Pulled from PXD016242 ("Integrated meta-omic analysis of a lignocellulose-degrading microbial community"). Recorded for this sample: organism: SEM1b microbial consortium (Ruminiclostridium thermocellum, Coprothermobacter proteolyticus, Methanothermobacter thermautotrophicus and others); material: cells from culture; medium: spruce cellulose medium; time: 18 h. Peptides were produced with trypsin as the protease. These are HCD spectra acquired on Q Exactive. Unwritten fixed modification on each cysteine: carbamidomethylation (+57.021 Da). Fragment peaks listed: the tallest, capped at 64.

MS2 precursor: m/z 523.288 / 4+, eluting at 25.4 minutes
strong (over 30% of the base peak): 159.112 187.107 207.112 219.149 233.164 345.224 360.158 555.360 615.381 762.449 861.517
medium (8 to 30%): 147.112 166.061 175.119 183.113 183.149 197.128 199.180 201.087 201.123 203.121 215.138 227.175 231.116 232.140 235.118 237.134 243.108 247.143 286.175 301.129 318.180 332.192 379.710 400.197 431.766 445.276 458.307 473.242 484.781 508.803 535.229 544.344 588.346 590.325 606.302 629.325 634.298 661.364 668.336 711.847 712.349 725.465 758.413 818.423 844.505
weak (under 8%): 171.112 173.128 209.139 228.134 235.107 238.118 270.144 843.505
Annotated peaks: 175.119 -> y1 +R, 232.140 -> y2 +G, 345.224 -> y3 +I, 458.307 -> y4 +L, 555.360 -> y5 +P, 725.465 -> y7 +GL, 431.766 -> y8^2+ +H, 508.803 -> y10^2+ +GP, 235.107 -> b2 +SF, 535.229 -> b4 +YH, 634.298 -> b5 +V, 711.847 -> b13^2+, 207.112 -> a2, 606.302 -> a5, 712.349 -> b13^2+ isotope
Peptide call: SFYHVVNNLGPHGLPLIGR
ID confidence: 99%
Chemical formula: C97H148N28O24 | Theoretical neutral mass: 2089.1221 Da | Share of listed intensity explained: 20% | Bond coverage: 12 of 18 | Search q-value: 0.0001 | Precursor neutral mass: 2089.123 Da | Order not shown by the fragments: S1-F2, Y3-H4, V6-L9, G10-P11